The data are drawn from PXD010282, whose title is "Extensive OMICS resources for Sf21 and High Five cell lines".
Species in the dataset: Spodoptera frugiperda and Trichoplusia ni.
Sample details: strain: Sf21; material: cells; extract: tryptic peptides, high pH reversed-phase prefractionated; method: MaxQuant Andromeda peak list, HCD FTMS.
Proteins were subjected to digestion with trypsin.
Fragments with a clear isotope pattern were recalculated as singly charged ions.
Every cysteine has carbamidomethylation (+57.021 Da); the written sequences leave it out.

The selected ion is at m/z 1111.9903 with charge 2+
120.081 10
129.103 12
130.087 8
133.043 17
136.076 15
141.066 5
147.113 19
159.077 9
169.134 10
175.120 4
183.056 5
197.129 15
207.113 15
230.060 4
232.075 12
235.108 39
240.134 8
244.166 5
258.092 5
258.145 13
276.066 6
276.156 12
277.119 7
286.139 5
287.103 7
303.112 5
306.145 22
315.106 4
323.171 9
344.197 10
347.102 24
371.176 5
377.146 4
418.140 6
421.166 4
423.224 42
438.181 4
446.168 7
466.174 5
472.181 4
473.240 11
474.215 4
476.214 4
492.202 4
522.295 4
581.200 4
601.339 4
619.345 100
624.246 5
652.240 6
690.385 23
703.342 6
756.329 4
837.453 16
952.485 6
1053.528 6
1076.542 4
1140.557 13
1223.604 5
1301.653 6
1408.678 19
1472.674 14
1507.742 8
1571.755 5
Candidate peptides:
1. YAACN(+0.98)AVGQM(+15.99)STDFAPVFEK: high
Intensity explained: 83%
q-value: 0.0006
Neutral mass: 2221.966 Da
Order not fixed by the main ion series: Y1-A2, G8-M10
Fragment assignments:
m/z 147.11: y1
m/z 276.16: y2
m/z 423.22: y3
m/z 522.30: y4
m/z 619.35: y5
m/z 690.39: y6
m/z 837.45: y7
m/z 952.49: y8
m/z 1053.53: y9
m/z 1140.56: y10
m/z 1472.67: y13
m/z 1571.76: y14
m/z 235.11: b2
m/z 306.15: b3
m/z 466.17: b4
m/z 581.20: b5
m/z 652.24: b6
m/z 129.10: y1-H2O
m/z 130.09: y1-NH3
m/z 258.15: y2-H2O
m/z 601.34: y5-H2O
m/z 1408.68: y13-CH4SO
m/z 1507.74: y14-CH4SO
m/z 207.11: a2
m/z 438.18: a4
m/z 624.25: a6
m/z 169.13: int PV-CO
m/z 197.13: int PV
m/z 232.08: int AC
m/z 276.07: int CN(+0.98)
m/z 277.12: int FE
m/z 286.14: int N(+0.98)AV
m/z 303.11: int AAC
m/z 344.20: int PVF
m/z 347.10: int ACN(+0.98)
m/z 418.14: int AACN(+0.98)
m/z 446.17: int CN(+0.98)AV
m/z 473.24: int PVFE
m/z 120.08: Imm-F
m/z 133.04: Imm-C(cam)
m/z 136.08: Imm-Y